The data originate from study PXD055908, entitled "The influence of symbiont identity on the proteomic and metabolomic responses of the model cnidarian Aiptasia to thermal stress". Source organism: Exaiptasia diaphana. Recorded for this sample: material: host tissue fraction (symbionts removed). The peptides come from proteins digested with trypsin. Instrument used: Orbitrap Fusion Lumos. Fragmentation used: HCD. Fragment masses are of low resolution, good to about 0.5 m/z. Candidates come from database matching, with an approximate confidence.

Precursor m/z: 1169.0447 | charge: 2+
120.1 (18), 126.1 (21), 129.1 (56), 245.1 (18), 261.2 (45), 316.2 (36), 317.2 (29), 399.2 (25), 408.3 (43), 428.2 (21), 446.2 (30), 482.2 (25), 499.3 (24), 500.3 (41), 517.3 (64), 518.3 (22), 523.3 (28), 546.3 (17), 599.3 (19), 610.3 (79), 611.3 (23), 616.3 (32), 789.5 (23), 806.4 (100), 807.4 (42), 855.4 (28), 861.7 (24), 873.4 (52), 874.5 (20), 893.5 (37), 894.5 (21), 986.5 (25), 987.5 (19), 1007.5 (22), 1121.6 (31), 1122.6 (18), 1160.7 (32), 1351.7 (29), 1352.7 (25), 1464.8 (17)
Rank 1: SNDEAVKELTENNSPVSDFNK
Est. probability: 0.99
Modifications: none
Elemental formula: C97H153N27O40
Matched intensity: 86%
Cleavages seen: 14 of 20
Neutral mass: 2336.075 Da
Stretches of unproven order: S1-D3, K7-E8, T10-E11, P15-V16, N20-K21
Peak assignments:
120.1 18 immonium F
126.1 21 none
129.1 56 y1-H2O
245.1 18 none
261.2 45 y2
316.2 36 none
317.2 29 b3
399.2 25 none
408.3 43 y3
428.2 21 b4-H2O
446.2 30 b4
482.2 25 none
499.3 24 b5-H2O
500.3 41 b5-NH3
517.3 64 b5
518.3 22 b5 M+1
523.3 28 y4
546.3 17 none
599.3 19 b6-NH3
610.3 79 y5
611.3 23 y5 M+1
616.3 32 b6
789.5 23 y7-NH3
806.4 100 y7
807.4 42 y7 M+1
855.4 28 b8-H2O
861.7 24 y15 2+
873.4 52 b8
874.5 20 b8 M+1
893.5 37 y8
894.5 21 y8 M+1
986.5 25 b9
987.5 19 b9 M+1
1007.5 22 y9
1121.6 31 y10
1122.6 18 y10 M+1
1160.7 32 none
1351.7 29 y12
1352.7 25 y12 M+1
1464.8 17 y13